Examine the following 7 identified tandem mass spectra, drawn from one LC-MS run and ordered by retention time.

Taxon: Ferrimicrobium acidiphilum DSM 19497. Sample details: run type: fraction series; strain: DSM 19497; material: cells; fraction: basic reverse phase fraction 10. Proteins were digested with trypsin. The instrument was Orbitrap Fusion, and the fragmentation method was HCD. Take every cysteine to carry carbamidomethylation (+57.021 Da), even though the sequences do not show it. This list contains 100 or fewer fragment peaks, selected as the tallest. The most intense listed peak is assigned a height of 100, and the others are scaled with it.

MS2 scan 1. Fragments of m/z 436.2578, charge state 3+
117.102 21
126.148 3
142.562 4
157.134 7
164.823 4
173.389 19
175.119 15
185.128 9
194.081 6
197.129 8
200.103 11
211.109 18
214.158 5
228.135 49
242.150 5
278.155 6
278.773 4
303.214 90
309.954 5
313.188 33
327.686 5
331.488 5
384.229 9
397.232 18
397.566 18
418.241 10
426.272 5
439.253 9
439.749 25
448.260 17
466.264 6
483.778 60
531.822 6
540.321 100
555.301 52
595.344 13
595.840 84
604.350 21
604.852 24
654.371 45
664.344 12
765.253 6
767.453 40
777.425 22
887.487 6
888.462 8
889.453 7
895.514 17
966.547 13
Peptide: VQLAQLVHDKR
Estimated probability: 0.99
PTMs: none
Theoretical neutral mass: 1305.7517 Da
Precursor error: -0.1 ppm
Neutral mass: 1305.752 Da
Residues the ladder does not order: none
Matched peaks: 157.13 internal LA-CO, 175.12 y1, 185.13 internal LA, 200.10 internal AQ, 211.11 b2-NH3, 228.14 b2, 242.15 internal QL, 278.16 y4²⁺, 303.21 y2, 313.19 internal QLA, 327.69 y5²⁺, 384.23 y6²⁺, 418.24 y3, 426.27 internal LAQL, 439.25 y7-H2O²⁺, 439.75 y7-NH3²⁺, 448.26 y7²⁺, 483.78 y8²⁺, 555.30 y4, 595.34 y10-H2O²⁺, 595.84 y10-NH3²⁺, 604.35 y10²⁺, 604.85 y10²⁺ 13C, 654.37 y5, 767.45 y6, 895.51 y7, 966.55 y8

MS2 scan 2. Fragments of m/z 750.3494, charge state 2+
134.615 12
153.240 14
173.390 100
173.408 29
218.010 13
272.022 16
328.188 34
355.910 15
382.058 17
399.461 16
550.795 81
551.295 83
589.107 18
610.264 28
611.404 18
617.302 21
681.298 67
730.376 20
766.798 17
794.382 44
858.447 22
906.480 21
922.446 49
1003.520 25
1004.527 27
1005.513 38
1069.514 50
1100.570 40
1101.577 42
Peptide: GTSNAFQLAM[Oxidation]SSNR
Estimated probability: 0.90
PTMs: oxidation on M10
Theoretical neutral mass: 1498.6834 Da
Precursor error: +0.5 ppm
Neutral mass: 1498.684 Da
Residues the ladder does not order: G1-A5, M10-R14
Matched peaks: 610.26 y5, 617.30 y6-CH4SO, 681.30 y6, 794.38 y7, 858.45 y8-CH4SO, 922.45 y8, 1005.51 y9-CH4SO, 1069.51 y9

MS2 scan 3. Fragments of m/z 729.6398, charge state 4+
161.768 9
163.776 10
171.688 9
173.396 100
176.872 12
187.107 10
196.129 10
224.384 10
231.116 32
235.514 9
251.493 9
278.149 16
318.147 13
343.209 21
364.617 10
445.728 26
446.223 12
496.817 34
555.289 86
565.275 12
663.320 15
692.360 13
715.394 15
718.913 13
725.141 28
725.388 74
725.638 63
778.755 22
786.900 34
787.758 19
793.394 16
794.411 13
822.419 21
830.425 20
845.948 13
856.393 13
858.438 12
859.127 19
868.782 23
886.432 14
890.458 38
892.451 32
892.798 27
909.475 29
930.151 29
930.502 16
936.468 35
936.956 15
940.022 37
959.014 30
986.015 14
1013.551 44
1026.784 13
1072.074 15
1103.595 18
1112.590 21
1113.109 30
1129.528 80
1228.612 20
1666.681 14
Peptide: KLADDETLLVQSGRPVGVFPTHPDAPR
Estimated probability: 0.90
PTMs: none
Theoretical neutral mass: 2914.5301 Da
Precursor error: -0.0 ppm
Neutral mass: 2914.530 Da
Residues the ladder does not order: K1-L9, Q11-V18, P23-D24, A25-R27
Matched peaks: 278.15 y5²⁺, 343.21 y3, 445.73 y8²⁺, 555.29 y5, 725.14 precursor-H2O⁴⁺, 725.39 precursor-NH3⁴⁺, 725.64 precursor-NH3⁴⁺ 13C, 787.76 b22³⁺, 793.39 y7, 890.46 y8, 909.48 y17²⁺, 940.02 b18²⁺, 959.01 y18²⁺, 1013.55 b19²⁺, 1103.60 b21-H2O²⁺, 1112.59 b21²⁺

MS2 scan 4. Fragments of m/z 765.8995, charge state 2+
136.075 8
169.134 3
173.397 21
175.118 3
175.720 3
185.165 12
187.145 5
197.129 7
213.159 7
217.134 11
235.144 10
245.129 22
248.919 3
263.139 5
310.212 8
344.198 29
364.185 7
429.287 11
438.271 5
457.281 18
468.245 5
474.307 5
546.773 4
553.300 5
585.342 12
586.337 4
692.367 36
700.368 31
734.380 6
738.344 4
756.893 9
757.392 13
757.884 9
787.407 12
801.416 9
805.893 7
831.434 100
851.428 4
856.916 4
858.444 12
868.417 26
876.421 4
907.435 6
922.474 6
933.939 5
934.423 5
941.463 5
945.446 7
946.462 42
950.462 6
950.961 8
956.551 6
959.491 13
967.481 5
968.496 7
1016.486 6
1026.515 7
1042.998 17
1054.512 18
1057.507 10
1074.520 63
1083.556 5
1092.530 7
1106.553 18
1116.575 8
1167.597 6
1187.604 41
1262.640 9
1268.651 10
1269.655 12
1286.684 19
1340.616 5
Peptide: FPVIQDPSGTNSLR
Estimated probability: 0.99
PTMs: none
Theoretical neutral mass: 1529.7838 Da
Precursor error: +0.4 ppm
Neutral mass: 1529.784 Da
Residues the ladder does not order: S8-L13
Matched peaks: 169.13 internal PV-CO, 175.12 y1, 185.17 internal VI-CO, 197.13 internal PV, 213.16 internal VI, 217.13 a2, 245.13 b2, 310.21 internal PVI, 344.20 b3, 429.29 a4, 438.27 internal PVIQ, 457.28 b4, 553.30 internal PVIQD, 585.34 b5, 692.37 y13²⁺, 700.37 b6, 734.38 y7, 756.89 precursor-H2O²⁺, 757.39 precursor-NH3²⁺, 831.43 y8, 946.46 y9, 1074.52 y10, 1187.60 y11, 1269.66 y12-NH3, 1286.68 y12

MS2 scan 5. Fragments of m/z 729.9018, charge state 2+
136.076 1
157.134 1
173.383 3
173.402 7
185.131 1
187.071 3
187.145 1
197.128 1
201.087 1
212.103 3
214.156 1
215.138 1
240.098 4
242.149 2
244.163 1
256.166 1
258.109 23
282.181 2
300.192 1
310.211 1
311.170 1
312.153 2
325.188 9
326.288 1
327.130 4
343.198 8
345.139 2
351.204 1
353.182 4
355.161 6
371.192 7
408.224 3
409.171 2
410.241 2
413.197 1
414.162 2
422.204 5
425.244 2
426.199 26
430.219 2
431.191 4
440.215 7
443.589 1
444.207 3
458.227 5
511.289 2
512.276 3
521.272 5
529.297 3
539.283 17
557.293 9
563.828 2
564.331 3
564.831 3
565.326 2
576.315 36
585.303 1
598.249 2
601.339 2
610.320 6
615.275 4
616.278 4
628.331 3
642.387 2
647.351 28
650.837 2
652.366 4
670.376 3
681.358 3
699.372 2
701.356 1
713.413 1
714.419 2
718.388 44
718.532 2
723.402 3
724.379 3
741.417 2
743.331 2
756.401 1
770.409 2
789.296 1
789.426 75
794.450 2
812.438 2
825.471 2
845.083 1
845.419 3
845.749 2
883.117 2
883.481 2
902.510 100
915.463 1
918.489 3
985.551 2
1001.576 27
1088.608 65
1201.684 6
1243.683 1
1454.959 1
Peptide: EGAISVIAAAPAGGFK
Estimated probability: 0.99
PTMs: none
Theoretical neutral mass: 1457.7878 Da
Precursor error: +0.8 ppm
Neutral mass: 1457.789 Da
Residues the ladder does not order: E1-G2, P11-A12, G14-K16
Matched peaks: 187.07 b2, 240.10 b3-H2O, 242.15 internal GAI, 256.17 internal IAA, 258.11 b3, 282.18 internal ISV-H2O, 300.19 internal ISV, 311.17 internal AAAP, 343.20 a4, 351.20 y3, 353.18 b4-H2O, 371.19 b4, 408.22 y4, 440.22 b5-H2O, 458.23 b5, 529.30 a6, 539.28 b6-H2O, 557.29 b6, 576.32 y6, 642.39 a7, 647.35 y7, 652.37 b7-H2O, 670.38 b7, 701.36 y8-NH3, 718.39 y8, 723.40 b8-H2O, 741.42 b8, 789.43 y9, 883.48 b10, 902.51 y10, 1001.58 y11, 1088.61 y12, 1201.68 y13

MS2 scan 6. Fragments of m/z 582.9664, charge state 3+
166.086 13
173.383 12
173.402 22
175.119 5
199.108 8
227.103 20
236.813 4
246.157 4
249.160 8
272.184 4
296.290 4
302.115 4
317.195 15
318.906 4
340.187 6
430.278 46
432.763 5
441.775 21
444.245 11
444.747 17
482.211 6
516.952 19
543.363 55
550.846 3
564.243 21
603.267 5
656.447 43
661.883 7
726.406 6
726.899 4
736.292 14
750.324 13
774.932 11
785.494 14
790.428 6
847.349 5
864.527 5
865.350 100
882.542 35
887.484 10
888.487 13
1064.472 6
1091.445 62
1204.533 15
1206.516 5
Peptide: RYEDWDPEILLAAR
Estimated probability: 0.99
PTMs: none
Theoretical neutral mass: 1745.8737 Da
Precursor error: +2.1 ppm
Neutral mass: 1745.877 Da
Residues the ladder does not order: R1-D4
Matched peaks: 175.12 y1, 199.11 internal PE-CO, 227.10 internal PE, 246.16 y2, 272.18 y5²⁺, 302.12 internal DW, 317.20 y3, 340.19 internal PEI, 430.28 y4, 441.78 y8²⁺, 543.36 y5, 564.24 b4, 656.45 y6, 750.32 b5, 785.49 y7, 864.53 y8-H2O, 865.35 b6, 882.54 y8, 1091.45 b8, 1204.53 b9

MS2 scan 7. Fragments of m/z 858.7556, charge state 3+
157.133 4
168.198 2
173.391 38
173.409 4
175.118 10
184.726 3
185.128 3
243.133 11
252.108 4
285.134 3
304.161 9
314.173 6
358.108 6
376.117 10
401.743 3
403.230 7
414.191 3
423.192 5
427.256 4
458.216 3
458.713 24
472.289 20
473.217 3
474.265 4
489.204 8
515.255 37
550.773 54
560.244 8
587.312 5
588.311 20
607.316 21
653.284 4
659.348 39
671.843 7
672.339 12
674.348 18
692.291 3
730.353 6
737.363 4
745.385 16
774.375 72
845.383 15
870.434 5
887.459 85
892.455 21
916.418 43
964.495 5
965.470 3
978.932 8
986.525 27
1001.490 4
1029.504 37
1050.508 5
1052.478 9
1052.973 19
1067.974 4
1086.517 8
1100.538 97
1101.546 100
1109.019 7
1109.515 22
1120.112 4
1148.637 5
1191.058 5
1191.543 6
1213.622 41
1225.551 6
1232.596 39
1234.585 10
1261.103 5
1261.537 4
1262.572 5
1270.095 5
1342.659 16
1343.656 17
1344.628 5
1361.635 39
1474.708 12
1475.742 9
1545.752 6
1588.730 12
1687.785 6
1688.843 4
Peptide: HFTSSGLDALAIEMDVLDANAVER
Estimated probability: 0.99
PTMs: none
Theoretical neutral mass: 2573.2432 Da
Precursor error: +0.7 ppm
Neutral mass: 2573.245 Da
Residues the ladder does not order: H1-F2, T3-S4, G6-L7
Matched peaks: 157.13 internal AL-CO, 175.12 y1, 185.13 internal AL, 243.13 internal IE, 285.13 b2, 304.16 y2, 314.17 internal AIE, 358.11 internal EMD-H2O, 376.12 internal EMD, 403.23 y3, 414.19 b8-H2O²⁺, 423.19 b8²⁺, 427.26 internal LAIE, 458.71 b9²⁺, 473.22 b4, 474.27 y4, 489.20 internal IEMD, 515.26 b10²⁺, 550.77 b11²⁺, 560.24 b5, 588.31 y5, 607.32 b12²⁺, 659.35 y6, 671.84 b13²⁺, 730.35 b7, 737.36 b14²⁺, 774.38 y7, 845.38 b8, 870.43 y8-NH3, 887.46 y8, 916.42 b9, 986.53 y9, 1029.50 b10, 1086.52 b21²⁺, 1100.54 b11, 1101.55 y10, 1213.62 b12, 1232.60 y11, 1342.66 b13, 1343.66 b13 13C, 1361.64 y12, 1474.71 y13, 1545.75 y14, 1588.73 b15, 1687.79 b16